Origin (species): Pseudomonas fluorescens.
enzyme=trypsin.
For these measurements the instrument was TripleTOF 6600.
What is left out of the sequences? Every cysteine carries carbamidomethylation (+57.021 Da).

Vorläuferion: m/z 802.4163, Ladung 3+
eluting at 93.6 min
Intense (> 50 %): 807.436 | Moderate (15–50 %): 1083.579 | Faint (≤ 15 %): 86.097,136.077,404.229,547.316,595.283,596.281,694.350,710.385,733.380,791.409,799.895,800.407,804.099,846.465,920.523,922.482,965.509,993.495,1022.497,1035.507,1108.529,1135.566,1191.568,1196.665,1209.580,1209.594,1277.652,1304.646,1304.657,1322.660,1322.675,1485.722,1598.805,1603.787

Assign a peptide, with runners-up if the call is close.
SHQLEVLDADTLYLPYATSLR, 99%

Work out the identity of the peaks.
86.097,imm L/I
136.077,imm Y
404.229,b7^2
547.316,y5
595.283,b5
596.281,b11-H2O^2
694.350,b6
710.385,y6
733.380,y13-H2O^2
799.895,b14^2
807.436,b7
920.523,y8
965.509,a9
993.495,b9
1083.579,y9
1108.529,b10
1191.568,b11-H2O
1196.665,y10
1209.580,b11
1304.646,b12-H2O
1322.660,b12
1485.722,b13
1598.805,b14

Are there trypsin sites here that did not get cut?
None.